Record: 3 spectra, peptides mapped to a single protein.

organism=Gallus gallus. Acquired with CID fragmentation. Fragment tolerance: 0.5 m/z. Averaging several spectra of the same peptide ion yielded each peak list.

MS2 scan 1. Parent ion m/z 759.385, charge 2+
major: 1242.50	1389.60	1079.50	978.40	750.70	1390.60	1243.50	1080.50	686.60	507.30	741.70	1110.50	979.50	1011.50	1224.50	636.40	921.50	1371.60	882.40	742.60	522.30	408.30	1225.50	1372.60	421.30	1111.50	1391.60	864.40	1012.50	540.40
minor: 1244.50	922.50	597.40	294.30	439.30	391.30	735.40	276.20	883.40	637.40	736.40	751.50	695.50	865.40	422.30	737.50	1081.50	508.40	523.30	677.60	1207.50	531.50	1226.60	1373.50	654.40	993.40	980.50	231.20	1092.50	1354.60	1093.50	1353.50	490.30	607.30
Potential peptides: {"KFYTGGVEEVNFK": "99%"}
What each peak is: {"y2+ +FK": 294.30, "y3+ +N": 408.30, "y4+ +V": 507.30, "y5+ +E": 636.40, "y8+ +GVE": 921.50, "y9+ +G": 978.40, "y10+ +T": 1079.50, "y11+ +Y": 1242.50, "y12+ +F": 1389.60, "y12++": 695.50, "b2+ +KF": 276.20, "b3+ +Y": 439.30, "b5+ +TG": 597.40, "b6+ +G": 654.40, "b8+ +VE": 882.40, "b9+ +E": 1011.50, "b10+ +V": 1110.50, "b11+ +N": 1224.50, "b12+ +F": 1371.60, "y3-NH3+": 391.30, "y4-NH3+": 490.30, "b3-H2O+": 421.30, "b4-H2O+": 522.30, "b7-H2O+": 735.40, "b9-H2O+": 993.40, "b10-H2O+": 1092.50, "b11-NH3+": 1207.50, "b12-H2O+": 1353.50, "b12-NH3+": 1354.60, "b4+ or y10++": 540.40, "b12++ or y12-H2O++": 686.60, "y7+ or b8-H2O+": 864.40, "p-H2O++": 750.70, "y4+ isotope": 508.40, "y5+ isotope": 637.40, "b8+ isotope": 883.40, "y8+ isotope": 922.50, "y9+ isotope": 979.50, "b9+ isotope": 1012.50, "y10+ isotope": 1080.50, "b10+ isotope": 1111.50, "b11+ isotope": 1225.50, "y11+ isotope": 1243.50, "b12+ isotope": 1372.60, "y12+ isotope": 1390.60}

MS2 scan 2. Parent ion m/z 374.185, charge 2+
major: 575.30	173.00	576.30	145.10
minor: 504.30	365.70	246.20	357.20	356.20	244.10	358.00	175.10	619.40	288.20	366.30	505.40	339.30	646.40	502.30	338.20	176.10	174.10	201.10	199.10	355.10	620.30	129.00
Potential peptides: {"TAAEEAR": "99%"}
What each peak is: {"y1+ +R": 175.10, "y2+ +A": 246.20, "y4+ +EE": 504.30, "y5+ +A": 575.30, "y5++": 288.20, "b2+ +TA": 173.00, "b3+ +A": 244.10, "y3-H2O+": 357.20, "b4-NH3+": 356.20, "a2+": 145.10, "y4+ isotope": 505.40, "y5+ isotope": 576.30}

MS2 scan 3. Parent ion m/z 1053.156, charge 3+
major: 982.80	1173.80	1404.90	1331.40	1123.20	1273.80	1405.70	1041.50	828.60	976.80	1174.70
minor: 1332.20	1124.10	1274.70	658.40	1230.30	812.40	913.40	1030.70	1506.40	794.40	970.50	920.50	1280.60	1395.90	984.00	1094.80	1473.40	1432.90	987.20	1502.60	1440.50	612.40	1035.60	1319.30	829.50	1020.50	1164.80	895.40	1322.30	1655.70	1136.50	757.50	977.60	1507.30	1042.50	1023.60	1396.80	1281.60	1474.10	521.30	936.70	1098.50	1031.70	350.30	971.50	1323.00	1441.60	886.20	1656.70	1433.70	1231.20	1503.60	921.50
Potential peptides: {"VLHFDSITGAGSTTDSQC[Carbamidomethyl]GSSEYVHNLFK": "99%"}
What each peak is: {"y4+": 521.30, "y5+ +H": 658.40, "y6+ +V": 757.50, "y7+ +Y": 920.50, "y9+ +SE": 1136.50, "y11+ +GS": 1280.60, "y12+ +C[Carbamidomethyl]": 1440.50, "y14+ +SQ": 1655.70, "y14++": 828.60, "y21++": 1123.20, "y22++ +T": 1173.80, "y23++ +I": 1230.30, "y24++ +S": 1273.80, "y25++ +D": 1331.40, "y26++ +F": 1404.90, "y27+++ +H": 982.80, "b7+": 812.40, "b8+ +T": 913.40, "b9+ +G": 970.50, "b10+ +A": 1041.50, "b11+ +G": 1098.50, "b15+": 1502.60, "b25++": 1319.30, "b28++ +NLF": 1506.40, "b7-H2O+": 794.40, "b8-H2O+": 895.40, "b10-H2O+": 1023.60, "y27-H2O+++ or y27-NH3+++": 976.80, "y7+ isotope": 921.50, "b9+ isotope": 971.50, "b10+ isotope": 1042.50, "y11+ isotope": 1281.60, "y12+ isotope": 1441.60, "b15+ isotope": 1503.60, "y14+ isotope": 1656.70}

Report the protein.
Ovalbumin-related protein Y (SERPINB14B, P01014).

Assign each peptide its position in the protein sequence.
VLHFDSITGAGSTTDSQCGSSEYVHNLFK (57-85), KFYTGGVEEVNFK (124-136), TAAEEAR (137-143).

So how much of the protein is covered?
Residues covered: 49; residues in the protein: 388; coverage: 13%.